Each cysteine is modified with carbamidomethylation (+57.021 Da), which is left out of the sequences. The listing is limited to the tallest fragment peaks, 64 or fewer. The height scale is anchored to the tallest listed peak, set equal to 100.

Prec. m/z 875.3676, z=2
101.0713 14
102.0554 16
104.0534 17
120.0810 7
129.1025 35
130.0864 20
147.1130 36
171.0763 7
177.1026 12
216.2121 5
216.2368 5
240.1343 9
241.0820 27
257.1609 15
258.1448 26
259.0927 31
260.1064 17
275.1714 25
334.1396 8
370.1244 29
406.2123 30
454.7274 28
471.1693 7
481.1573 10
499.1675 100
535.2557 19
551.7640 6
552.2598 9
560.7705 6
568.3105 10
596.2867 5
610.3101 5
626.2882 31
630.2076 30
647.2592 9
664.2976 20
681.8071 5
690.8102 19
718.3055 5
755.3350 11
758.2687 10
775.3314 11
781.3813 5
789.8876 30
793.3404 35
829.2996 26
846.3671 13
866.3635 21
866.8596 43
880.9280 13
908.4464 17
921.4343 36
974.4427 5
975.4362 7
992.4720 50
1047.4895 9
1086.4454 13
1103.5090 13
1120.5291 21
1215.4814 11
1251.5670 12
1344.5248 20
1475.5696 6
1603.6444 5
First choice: [-17.0265]-QEEEMQAKEEEMQK (prob. 0.99)
Elemental formula: C70H112N18O30S2 | Theoretical neutral mass: 1748.7233 Da | Error: -1.5 ppm | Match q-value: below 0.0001 | Protein match: Myosin-11 (Myh11, O08638) | Residues: 850-863 | Protein's organism: Mus musculus | Precursor neutral mass: 1748.721 Da | Residues whose order the peaks leave open: Q1-E2
What each peak is:
mz,ion
101.0713,imm. Q
102.0554,imm. E
104.0534,imm. M
129.1025,y1-H2O
130.0864,y1-NH3
147.1130,y1
241.0820,b2
257.1609,y2-H2O
258.1448,y2-NH3
259.0927,internal-EE
260.1064,internal-MQ
275.1714,y2
370.1244,b3
406.2123,y3
471.1693,a4
481.1573,b4-H2O
499.1675,b4
535.2557,y4
551.7640,y9-H2O++
552.2598,y9-NH3++
560.7705,y9++
626.2882,y10++
630.2076,b5
664.2976,y5
681.8071,y11-H2O++
690.8102,y11++
755.3350,y12++
758.2687,b6
775.3314,y6-H2O
793.3404,y6
829.2996,b7
866.3635,prec-H2O++
866.8596,prec-NH3++
921.4343,y7
975.4362,y8-NH3
992.4720,y8
1086.4454,b9
1103.5090,y9-NH3
1120.5291,y9
1215.4814,b10
1251.5670,y10
1344.5248,b11
1475.5696,b12

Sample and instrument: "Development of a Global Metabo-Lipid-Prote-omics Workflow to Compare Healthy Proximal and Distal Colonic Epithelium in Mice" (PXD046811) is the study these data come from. Species of origin: Mus musculus. Sample details: genotype: wild type; health: healthy. The proteins had been digested by trypsin. Which instrument and fragmentation? Q Exactive HF-X and HCD.